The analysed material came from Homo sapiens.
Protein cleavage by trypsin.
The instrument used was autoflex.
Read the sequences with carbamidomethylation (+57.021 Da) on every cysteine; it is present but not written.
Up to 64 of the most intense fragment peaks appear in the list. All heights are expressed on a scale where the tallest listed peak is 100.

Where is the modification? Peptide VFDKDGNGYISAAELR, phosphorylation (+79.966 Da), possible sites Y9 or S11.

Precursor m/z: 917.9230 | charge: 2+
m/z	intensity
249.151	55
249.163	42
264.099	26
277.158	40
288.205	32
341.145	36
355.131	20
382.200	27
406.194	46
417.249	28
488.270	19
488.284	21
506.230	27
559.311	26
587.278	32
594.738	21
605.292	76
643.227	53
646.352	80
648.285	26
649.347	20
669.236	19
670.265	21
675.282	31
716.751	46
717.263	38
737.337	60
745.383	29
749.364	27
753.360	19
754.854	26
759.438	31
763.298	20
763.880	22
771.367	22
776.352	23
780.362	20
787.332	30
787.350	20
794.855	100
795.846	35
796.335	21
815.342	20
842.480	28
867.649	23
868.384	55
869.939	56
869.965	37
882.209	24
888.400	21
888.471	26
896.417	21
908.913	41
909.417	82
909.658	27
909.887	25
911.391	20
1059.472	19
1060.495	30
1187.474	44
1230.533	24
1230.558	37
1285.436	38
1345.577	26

The ion evidence from y6 at 646.352 and y7 at 759.438 matches a modified Y9 and not a modification on S11. The modification is on Y9: VFDKDGNGY(+79.97)ISAAELR.

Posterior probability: 0.99
Interpreted peaks:
288.205: y2
417.249: y3
488.284: y4
559.311: y5
587.278: y10++
605.292: b5
646.352: y6
737.337: y13++
759.438: y7
776.352: b7
794.855: y14++
868.384: y15++
908.913: precursor-H2O++
909.417: precursor-NH3++
1059.472: y9
1230.558: y11
1345.577: y12